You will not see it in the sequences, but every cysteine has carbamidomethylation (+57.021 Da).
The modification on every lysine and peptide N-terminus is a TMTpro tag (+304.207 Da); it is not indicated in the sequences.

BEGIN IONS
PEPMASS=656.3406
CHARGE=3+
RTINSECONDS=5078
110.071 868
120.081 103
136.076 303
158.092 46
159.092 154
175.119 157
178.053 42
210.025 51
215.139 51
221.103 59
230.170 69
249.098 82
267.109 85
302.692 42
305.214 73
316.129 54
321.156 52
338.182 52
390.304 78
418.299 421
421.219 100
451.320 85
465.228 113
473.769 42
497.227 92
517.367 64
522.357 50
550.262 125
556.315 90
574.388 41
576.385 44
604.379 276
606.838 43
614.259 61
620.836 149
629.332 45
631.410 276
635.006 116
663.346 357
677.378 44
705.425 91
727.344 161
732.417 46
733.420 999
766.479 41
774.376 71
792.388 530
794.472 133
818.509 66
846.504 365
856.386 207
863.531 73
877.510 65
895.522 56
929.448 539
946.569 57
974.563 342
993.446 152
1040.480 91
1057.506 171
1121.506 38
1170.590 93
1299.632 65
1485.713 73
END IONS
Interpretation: LWELQHEIEM[+15.9949]YR (prob. 99%)
Modifications: oxidation on M10
Monoisotopic mass: 1965.9943 Da
Precursor mass error: +2.9 ppm
Cleavages seen: 10 of 11
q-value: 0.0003
Source protein: Fatty-acid amide hydrolase 1 (Faah, O08914)
Protein positions: 444-455
Species: Mus musculus
Neutral mass: 1966.000 Da
Stretches of unproven order: E9-M10
Peak labels:
- imm(H), 110.071
- imm(Y), 136.076
- y1-NH3, 158.092
- imm(W), 159.092
- y1, 175.119
- int. HE-H2O, 249.098
- int. HE, 267.109
- whole tag, 305.214
- int. WE, 316.129
- y2-NH3, 321.156
- y2, 338.182
- a1, 390.304
- b1, 418.299
- y3-CH4SO, 421.219
- y7-CH4SO++, 465.228
- y7++, 497.227
- y4-CH4SO, 550.262
- b6++, 556.315
- a2, 576.385
- b2, 604.379
- y4, 614.259
- b7++, 620.836
- precursor-CH4SO+++, 635.006
- y5-CH4SO, 663.346
- b8++, 677.378
- a3, 705.425
- y5, 727.344
- b3, 733.420
- y6-CH4SO, 792.388
- a4, 818.509
- b4, 846.504
- y6, 856.386
- y7-CH4SO, 929.448
- a5, 946.569
- b5, 974.563
- y7, 993.446
- y8-CH4SO, 1057.506
- y8, 1121.506
- y9-CH4SO, 1170.590
- y10-CH4SO, 1299.632
- y11-CH4SO, 1485.713

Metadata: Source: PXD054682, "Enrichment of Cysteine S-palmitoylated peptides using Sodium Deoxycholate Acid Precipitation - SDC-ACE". The study covers Acyrthosiphon pisum and Mus musculus. Conditions of this sample: material: tissue membrane protein fraction (pooled TMT mix of six tissues); tmt channels: kidney, heart, brain, liver, brown adipose tissue, white adipose tissue (2 replicates each), tissue mixture; extract: SDC-ACE enriched de-palmitoylated peptides; method: TMTpro labelling, high pH RP fractionation, Orbitrap Exploris 480, HCD; fraction: high pH fraction 05. Proteins were proteolysed with trypsin. Fragmentation mode: HCD.